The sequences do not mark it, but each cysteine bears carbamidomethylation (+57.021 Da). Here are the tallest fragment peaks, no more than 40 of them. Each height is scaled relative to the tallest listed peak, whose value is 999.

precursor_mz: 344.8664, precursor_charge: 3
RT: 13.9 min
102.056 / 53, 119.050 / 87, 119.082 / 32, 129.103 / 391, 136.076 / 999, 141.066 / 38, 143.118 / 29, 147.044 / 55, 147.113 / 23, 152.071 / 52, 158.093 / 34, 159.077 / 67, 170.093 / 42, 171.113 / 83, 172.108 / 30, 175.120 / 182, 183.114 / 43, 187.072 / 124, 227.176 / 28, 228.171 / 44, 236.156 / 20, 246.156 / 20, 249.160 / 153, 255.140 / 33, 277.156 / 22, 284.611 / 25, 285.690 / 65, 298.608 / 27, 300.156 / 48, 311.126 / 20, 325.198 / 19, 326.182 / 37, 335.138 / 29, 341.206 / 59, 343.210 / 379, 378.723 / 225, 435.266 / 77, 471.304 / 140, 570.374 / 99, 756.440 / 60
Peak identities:
| m/z | ion |
|---|---|
| 175.120 | y1 |
| 246.156 | y2 |
| 343.210 | y3 |
| 172.108 | y3^2 |
| 471.304 | y4 |
| 236.156 | y4^2 |
| 570.374 | y5 |
| 285.690 | y5^2 |
| 756.440 | y7 |
| 378.723 | y7^2 |
| 435.266 | y8^2 |
| 277.156 | b2 |
| 158.093 | y1-NH3 |
| 325.198 | y3-H2O |
| 326.182 | y3-NH3 |
| 341.206 | y6-H2O^2 |
| 249.160 | a2 |
| 143.118 | internal LG-CO |
| 159.077 | internal GE-CO |
| 171.113 | internal LG |
| 187.072 | internal GE |
| 228.171 | internal VK |
| 300.156 | internal LGE |
| 102.056 | immonium E |
| 136.076 | immonium Y |
Putative peptide: YLGEVKPAR (99%)
Modifications: none; Formula: C47H77N13O13; Calculated monoisotopic mass: 1031.5764 Da; Precursor mass error: +1.0 ppm; Share of listed intensity explained: 77%; Bonds covered: 7 of 8; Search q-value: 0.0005; Measured neutral mass: 1031.577 Da; Residues whose order the peaks leave open: G3-E4

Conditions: Digestion of the proteins employed trypsin. MS2 spectra: HCD, acquired on Q Exactive HF.